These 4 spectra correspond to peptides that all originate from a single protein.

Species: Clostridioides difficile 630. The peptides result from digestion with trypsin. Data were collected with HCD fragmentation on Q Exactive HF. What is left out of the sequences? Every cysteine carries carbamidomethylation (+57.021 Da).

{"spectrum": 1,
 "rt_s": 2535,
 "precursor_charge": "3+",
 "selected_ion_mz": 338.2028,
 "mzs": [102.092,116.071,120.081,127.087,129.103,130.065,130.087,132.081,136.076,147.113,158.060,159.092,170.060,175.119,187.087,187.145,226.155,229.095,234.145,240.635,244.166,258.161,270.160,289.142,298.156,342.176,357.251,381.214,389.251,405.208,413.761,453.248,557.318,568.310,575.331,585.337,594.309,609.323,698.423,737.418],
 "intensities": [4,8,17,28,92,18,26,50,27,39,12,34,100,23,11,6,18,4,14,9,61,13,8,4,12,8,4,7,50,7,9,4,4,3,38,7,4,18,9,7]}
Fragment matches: 147.11 is y1 +K | 244.17 is y2 +P | 357.25 is y3 +L | 585.34 is y5 +NN | 698.42 is y6 +L | 413.76 is y7++ +K | 129.10 is y1-H2O | 130.09 is y1-NH3 | 226.16 is y2-H2O | 568.31 is y5-NH3 | 298.16 is b2-NH3 | 342.18 is LNN internal | 159.09 is immonium W
Best match: WKLNNLPK [99%]

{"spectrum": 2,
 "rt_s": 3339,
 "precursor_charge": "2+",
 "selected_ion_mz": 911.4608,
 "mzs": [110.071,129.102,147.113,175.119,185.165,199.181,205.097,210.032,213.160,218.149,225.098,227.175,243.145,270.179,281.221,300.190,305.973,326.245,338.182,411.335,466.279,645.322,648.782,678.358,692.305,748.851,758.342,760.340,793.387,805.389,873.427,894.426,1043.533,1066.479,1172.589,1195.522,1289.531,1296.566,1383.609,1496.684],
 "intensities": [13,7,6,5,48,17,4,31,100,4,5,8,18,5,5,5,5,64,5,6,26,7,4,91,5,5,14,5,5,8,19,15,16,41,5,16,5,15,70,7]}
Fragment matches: 175.12 is y1 +R | 338.18 is y2 +Y | 466.28 is y3 +K | 678.36 is y5 +PD | 793.39 is y6 +D | 894.43 is y7 +T | 1066.48 is y9 +GD | 1195.52 is y10 +E | 1296.57 is y11 +T | 648.78 is y11++ | 1383.61 is y12 +S | 692.31 is y12++ | 1496.68 is y13 +I | 748.85 is y13++ | 805.39 is y14++ +L | 213.16 is b2 +VL | 326.25 is b3 +L | 185.17 is a2 | 199.18 is LL-CO internal | 227.18 is LL internal
Best match: VLLISTEGDTDPDKYR [99%]

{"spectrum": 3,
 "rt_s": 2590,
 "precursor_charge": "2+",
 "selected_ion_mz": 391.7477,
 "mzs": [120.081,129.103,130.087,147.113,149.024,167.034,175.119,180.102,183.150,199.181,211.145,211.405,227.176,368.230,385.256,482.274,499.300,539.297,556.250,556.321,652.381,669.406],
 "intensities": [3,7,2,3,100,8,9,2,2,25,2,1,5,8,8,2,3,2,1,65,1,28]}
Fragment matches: 175.12 is y1 +R | 385.26 is y3 +PL | 499.30 is y4 +N | 556.32 is y5 +G | 669.41 is y6 +L | 227.18 is b2 +IL | 368.23 is y3-NH3 | 482.27 is y4-NH3 | 539.30 is y5-NH3 | 652.38 is y6-NH3 | 199.18 is a2 | 183.15 is PL-CO internal | 211.15 is PL internal
Best match: ILGNPLR [99%]

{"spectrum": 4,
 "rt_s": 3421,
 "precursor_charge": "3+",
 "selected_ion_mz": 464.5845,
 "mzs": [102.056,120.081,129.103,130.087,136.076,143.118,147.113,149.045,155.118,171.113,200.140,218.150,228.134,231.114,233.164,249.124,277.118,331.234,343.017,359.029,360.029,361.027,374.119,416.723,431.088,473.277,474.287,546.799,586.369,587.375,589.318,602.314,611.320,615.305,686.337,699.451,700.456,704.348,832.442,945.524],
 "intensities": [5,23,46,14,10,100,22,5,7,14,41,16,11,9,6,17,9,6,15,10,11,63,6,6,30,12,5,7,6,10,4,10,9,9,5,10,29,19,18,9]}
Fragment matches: 147.11 is y1 +K | 218.15 is y2 +A | 331.23 is y3 +I | 589.32 is y5 +EE | 704.35 is y6 +D | 832.44 is y7 +K | 416.72 is y7++ | 945.52 is y8 +L | 546.80 is y9++ +F | 611.32 is y10++ +E | 171.11 is b2 +GI | 129.10 is y1-H2O | 130.09 is y1-NH3 | 200.14 is y2-H2O | 686.34 is y6-H2O | 602.31 is y10-H2O++ | 143.12 is a2 | 249.12 is EF-CO internal | 277.12 is EF internal | 374.12 is DEE internal | 102.06 is immonium E | 120.08 is immonium F
Best match: GIEFLKDEEIAK [99%]

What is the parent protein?
Diaminopropionate ammonia-lyase (dpaL1, Q181U9).

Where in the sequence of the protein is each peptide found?
WKLNNLPK (6-13), GIEFLKDEEIAK (20-31), ILGNPLR (330-336), VLLISTEGDTDPDKYR (378-393).

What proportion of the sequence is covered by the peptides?
11% of the sequence (43 out of 404 residues).